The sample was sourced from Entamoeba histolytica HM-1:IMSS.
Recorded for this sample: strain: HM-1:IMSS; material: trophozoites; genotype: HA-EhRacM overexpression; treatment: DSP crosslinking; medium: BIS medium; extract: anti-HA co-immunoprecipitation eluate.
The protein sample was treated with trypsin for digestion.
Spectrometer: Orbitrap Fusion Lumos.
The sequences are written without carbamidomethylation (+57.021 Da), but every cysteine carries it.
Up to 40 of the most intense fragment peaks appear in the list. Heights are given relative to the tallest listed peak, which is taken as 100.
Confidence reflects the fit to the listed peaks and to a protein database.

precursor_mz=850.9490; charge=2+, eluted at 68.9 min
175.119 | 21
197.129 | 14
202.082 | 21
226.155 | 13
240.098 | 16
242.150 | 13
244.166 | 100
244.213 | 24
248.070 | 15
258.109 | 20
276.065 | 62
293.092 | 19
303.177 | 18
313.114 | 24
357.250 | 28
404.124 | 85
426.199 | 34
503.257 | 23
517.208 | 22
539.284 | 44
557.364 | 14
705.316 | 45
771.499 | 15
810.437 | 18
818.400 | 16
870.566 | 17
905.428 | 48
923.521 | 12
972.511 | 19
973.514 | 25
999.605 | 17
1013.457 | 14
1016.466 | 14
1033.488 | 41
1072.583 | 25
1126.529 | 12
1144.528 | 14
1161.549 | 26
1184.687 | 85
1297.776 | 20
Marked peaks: 244.166: y2 | 357.250: y3 | 557.364: y5 | 771.499: y7 | 870.566: y8 | 999.605: y9 | 1184.687: y11 | 1297.776: y12 | 276.065: b2 | 404.124: b3 | 517.208: b4 | 1144.528: b10 | 226.155: y2-H2O | 1126.529: b10-H2O | 248.070: a2 | 240.098: internal QE-H2O | 242.150: internal QI | 258.109: internal QE
Putative IDs:
1) DCQIGQEVTLTVIPK (high)
Modified residues: only the fixed ones
Formula: C73H125N19O25S
Precursor error: +1.2 ppm
Bonds covered: 9 of 14
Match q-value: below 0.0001
Precursor neutral mass: 1699.883 Da
Stretches of unproven order: D1-C2, G5-Q6, T9-L10, T11-V12, P14-K15